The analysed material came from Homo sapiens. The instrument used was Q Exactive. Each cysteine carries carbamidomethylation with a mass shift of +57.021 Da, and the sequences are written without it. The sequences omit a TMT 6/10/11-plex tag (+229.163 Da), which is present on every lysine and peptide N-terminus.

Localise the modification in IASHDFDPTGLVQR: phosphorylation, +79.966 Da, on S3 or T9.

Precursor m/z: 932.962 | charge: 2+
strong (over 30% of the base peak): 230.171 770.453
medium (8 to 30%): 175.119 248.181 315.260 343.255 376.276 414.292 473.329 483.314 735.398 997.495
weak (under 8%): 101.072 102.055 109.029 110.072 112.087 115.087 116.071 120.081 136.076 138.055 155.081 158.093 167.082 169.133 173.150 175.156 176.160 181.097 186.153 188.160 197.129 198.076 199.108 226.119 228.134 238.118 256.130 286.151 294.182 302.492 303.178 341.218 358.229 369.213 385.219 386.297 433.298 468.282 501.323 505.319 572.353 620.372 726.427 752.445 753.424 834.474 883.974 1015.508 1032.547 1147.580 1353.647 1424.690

Localized to S3: IAS[Phospho]HDFDPTGLVQR. Ion(s) y7 at 770.453, y9 at 1032.547 and y10 at 1147.580: match for S3, no match for T9.

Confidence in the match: very strong, 99%
Ion assignments:
- 101.072: Imm-Q
- 110.072: Imm-H
- 112.087: Imm-R-NH3
- 120.081: Imm-F
- 158.093: y1-NH3
- 175.119: y1
- 181.097: internal-PT-H2O
- 199.108: internal-PT
- 228.134: internal-VQ
- 230.171: cleaved tag
- 238.118: internal-PTG-H2O
- 256.130: internal-PTG
- 286.151: y2-NH3
- 303.178: y2
- 315.260: a1
- 341.218: internal-LVQ
- 343.255: b1
- 369.213: internal-PTGL
- 385.219: y3-NH3
- 386.297: a2
- 414.292: b2
- 468.282: internal-PTGLV
- 483.314: b3-H3PO4
- 572.353: y5
- 620.372: b4-H3PO4
- 735.398: b5-H3PO4
- 752.445: y7-H2O
- 753.424: y7-NH3
- 770.453: y7
- 883.974: parent-H3PO4²⁺
- 997.495: b7-H3PO4
- 1032.547: y9
- 1147.580: y10
- 1353.647: y12-H3PO4
- 1424.690: y13-H3PO4